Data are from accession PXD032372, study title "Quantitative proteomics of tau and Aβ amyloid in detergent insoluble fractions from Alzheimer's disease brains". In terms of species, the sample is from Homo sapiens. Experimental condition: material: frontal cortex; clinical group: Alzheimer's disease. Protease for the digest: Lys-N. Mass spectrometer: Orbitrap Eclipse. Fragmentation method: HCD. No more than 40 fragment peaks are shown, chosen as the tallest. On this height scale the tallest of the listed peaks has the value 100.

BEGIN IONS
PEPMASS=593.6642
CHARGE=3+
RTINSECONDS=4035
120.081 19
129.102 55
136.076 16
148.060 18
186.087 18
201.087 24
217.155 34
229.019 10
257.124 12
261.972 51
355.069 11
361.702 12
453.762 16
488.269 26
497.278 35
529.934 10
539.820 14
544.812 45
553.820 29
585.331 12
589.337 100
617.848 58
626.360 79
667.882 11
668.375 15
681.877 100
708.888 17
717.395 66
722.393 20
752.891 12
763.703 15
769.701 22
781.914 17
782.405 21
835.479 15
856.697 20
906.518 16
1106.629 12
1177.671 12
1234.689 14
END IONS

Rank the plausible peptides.
KGNTALHIASLAGQAEVV
ID confidence: secure, 99%

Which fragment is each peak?
internal-GQ: 186.087
internal-AE: 201.087
y2: 217.155
internal-AGQ: 257.124
b7++: 361.702
b9++: 453.762
b10-H2O++: 488.269
b10++: 497.278
b11-H2O++: 544.812
b11++: 553.820
b6: 585.331
b12++: 589.337
b13++: 617.848
b14++: 681.877
b15-NH3++: 708.888
b15++: 717.395
b7: 722.393
b16++: 781.914
b8: 835.479
b9: 906.518
b11: 1106.629
b12: 1177.671
b13: 1234.689

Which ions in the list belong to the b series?
b6, b7, b8, b9, b10, b11, b12, b13, b14, b15 and b16.

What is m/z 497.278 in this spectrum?
The peak at m/z 497.278 belongs to b10++, i.e. the first 10 residues (KGNTALHIAS), charge 2+.

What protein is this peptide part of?
Ankyrin-2 (ANK2, Q01484), residues 96 to 113 (not unique: other genes encoding it, 1).

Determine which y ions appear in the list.
y2.